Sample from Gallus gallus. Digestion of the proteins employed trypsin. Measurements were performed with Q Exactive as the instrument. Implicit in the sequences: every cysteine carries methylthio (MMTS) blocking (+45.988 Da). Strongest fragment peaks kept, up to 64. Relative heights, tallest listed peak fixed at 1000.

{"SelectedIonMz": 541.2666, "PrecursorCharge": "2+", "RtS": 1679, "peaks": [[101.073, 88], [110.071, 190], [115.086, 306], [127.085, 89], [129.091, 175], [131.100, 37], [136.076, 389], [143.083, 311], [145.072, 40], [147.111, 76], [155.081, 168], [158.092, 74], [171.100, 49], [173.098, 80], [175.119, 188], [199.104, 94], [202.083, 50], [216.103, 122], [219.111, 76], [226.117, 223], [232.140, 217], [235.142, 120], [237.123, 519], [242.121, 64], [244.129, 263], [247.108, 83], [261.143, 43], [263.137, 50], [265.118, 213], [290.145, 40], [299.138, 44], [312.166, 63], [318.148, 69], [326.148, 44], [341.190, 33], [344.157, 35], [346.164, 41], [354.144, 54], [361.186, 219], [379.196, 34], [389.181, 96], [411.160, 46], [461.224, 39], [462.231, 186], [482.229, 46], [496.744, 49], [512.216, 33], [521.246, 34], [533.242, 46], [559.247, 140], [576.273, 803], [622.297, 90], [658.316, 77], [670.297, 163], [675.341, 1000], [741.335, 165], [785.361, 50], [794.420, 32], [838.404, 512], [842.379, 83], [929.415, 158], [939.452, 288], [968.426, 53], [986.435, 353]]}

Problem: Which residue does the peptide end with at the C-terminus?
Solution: Arginine [R].

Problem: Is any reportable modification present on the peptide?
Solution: No, none to report.

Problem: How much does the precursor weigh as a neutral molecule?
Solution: 1080.519 Da, i.e. (m/z − 1.00728) × 2.

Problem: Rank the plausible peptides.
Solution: AATYVNTEGR
Est. probability: 0.99

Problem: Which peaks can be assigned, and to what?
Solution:
y1 175.119
y2 232.140
y3 361.186
y4 462.231
y5 576.273
y6 675.341
y7 838.404
y8 939.452
b2 143.083
b3 244.129
y1-NH3 158.092
y3-NH3 344.157
y5-NH3 559.247
y6-NH3 658.316
y8-H2O²⁺ 461.224
y9-H2O²⁺ 496.744
b3-H2O 226.117
b4-H2O 389.181
a2 115.086
internal YV-CO 235.142
internal TY-CO 237.123
internal TY-H2O 247.108
internal YV 263.137
internal TY 265.118
Imm-Y 136.076

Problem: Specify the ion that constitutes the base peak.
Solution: m/z 675.341 is labelled y6, which refers to the last 6 residues (VNTEGR), charge 1+.

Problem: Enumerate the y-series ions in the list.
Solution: y1, y2, y3, y4, y5, y6, y7 and y8.

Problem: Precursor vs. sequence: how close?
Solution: A theoretical m/z of 541.2673 puts the error at -1.2 ppm.